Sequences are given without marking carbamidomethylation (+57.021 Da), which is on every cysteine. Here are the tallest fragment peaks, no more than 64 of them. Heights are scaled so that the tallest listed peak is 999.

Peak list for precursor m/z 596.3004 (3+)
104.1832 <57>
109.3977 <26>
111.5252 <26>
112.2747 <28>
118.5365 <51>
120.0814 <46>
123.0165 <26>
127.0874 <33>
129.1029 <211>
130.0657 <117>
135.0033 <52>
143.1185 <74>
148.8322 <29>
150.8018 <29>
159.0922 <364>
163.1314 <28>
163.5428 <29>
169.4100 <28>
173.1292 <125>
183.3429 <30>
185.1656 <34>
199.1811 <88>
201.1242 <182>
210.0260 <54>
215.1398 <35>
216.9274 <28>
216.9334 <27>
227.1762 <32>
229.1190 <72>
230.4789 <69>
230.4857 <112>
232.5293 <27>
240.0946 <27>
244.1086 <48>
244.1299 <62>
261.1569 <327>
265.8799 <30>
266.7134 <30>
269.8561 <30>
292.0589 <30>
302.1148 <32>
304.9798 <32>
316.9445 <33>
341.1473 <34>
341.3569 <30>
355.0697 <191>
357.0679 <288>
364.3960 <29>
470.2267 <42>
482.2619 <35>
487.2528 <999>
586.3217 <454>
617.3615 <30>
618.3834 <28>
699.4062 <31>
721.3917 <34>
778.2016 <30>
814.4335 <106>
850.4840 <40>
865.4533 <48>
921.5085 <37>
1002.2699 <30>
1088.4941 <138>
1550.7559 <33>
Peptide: ELKETEGWDIVPENK
Reliability: very likely, 90%
Calculated monoisotopic mass: 1785.8785 Da
Mass error: +0.5 ppm
Intensity explained: 57%
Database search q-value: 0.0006
Observed mass: 1785.879 Da
Residues the ladder does not order: E1-W8, P12-E13, N14-K15
Peaks accounted for: [(129.10, "y1-H2O"), (159.09, "immonium W"), (201.12, "int(DI-CO)"), (215.14, "a2"), (229.12, "int(DI)"), (244.11, "int(GW)"), (244.13, "y4++"), (261.16, "y2"), (302.11, "int(WD)"), (341.15, "int(PEN)"), (470.23, "y4-NH3"), (482.26, "b4-H2O"), (487.25, "y4"), (586.32, "y5"), (699.41, "y6"), (814.43, "y7"), (1088.49, "b9")]

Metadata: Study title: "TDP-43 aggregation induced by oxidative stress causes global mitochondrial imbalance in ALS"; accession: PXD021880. Biological source: Mus musculus. Proteolysis was carried out with trypsin. Measurements were performed with Q Exactive HF as the instrument. Processing: isotope clusters collapsed and converted to charge 1; other peaks left as measured.